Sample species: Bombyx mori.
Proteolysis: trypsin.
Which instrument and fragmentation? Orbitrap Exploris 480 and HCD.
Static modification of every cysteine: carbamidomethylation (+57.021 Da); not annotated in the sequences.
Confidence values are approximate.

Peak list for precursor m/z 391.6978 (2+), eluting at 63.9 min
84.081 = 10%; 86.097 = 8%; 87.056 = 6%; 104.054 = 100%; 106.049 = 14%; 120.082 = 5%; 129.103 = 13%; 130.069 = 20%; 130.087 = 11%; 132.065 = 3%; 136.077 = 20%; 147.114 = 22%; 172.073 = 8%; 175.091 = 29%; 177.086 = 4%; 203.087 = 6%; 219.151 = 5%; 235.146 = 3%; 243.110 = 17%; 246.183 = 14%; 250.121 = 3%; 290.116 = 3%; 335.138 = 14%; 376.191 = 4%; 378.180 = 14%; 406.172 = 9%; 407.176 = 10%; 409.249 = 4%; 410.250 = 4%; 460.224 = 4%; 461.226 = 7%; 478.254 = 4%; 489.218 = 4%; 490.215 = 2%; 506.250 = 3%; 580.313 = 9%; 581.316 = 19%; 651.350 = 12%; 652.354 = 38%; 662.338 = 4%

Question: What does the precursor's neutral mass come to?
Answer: Neutral mass: 781.381 Da; formula: (m/z − 1.00728) × 2.

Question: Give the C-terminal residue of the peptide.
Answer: Lysine [K].

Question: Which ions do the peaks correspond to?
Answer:
84.08,imm(K-NH3)
87.06,imm(N)
104.05,imm(M)
129.10,y(1)-H2O
130.09,y(1)-NH3
136.08,imm(Y)
147.11,y(1)
172.07,internal-GN
175.09,a(2)
203.09,b(2)
243.11,internal-AGN
246.18,y(2)
335.14,internal-GNY
406.17,internal-AGNY
409.25,y(3)
580.31,y(5)
651.35,y(6)

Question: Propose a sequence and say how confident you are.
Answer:
* MAGNYVK [99%]

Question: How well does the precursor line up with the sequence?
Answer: Expected m/z 391.6969; deviation +2.3 ppm.

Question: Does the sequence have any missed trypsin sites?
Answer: Zero.

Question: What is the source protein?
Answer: Low molecular mass lipoprotein PBMHPC-23 (P09338), residues 108 to 114; it is shared, with other genes numbering 4.

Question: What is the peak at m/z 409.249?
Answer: The annotation at m/z 409.249 is y(3), which stands for the last 3 residues (YVK), charge 1+.